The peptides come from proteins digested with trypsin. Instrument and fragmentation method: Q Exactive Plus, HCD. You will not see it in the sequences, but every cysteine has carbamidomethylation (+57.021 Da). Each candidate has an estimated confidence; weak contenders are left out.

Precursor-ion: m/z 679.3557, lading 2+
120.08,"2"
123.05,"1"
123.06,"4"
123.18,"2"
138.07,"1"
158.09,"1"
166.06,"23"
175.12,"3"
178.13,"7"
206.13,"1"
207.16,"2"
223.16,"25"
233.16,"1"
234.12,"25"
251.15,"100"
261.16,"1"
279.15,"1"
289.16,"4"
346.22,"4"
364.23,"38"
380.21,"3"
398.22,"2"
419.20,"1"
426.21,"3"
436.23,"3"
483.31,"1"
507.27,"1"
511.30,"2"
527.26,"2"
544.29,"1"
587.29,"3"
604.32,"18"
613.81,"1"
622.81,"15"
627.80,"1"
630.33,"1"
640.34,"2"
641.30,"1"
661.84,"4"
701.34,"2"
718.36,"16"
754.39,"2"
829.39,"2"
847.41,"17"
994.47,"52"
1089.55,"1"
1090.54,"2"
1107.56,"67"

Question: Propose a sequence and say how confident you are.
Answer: LHLFENPAFGGR
ID confidence: high

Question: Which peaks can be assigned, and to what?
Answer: 120.08: imm(F), 158.09: y1-NH3+, 175.12: y1+, 223.16: a2+, 233.16: int. LF-CO, 251.15: b2+, 261.16: int. LF, 289.16: y3+, 346.22: b3-H2O+, 364.23: b3+, 398.22: int. HLF, 419.20: y4-NH3+, 436.23: y4+, 483.31: a4+, 507.27: y5+, 511.30: b4+, 527.26: int. HLFE, 587.29: y6-NH3+, 604.32: y6+, 613.81: y11-H2O++, 622.81: y11++, 640.34: b5+, 701.34: y7-NH3+, 718.36: y7+, 754.39: b6+, 829.39: y8-H2O+, 847.41: y8+, 994.47: y9+, 1089.55: y10-H2O+, 1090.54: y10-NH3+, 1107.56: y10+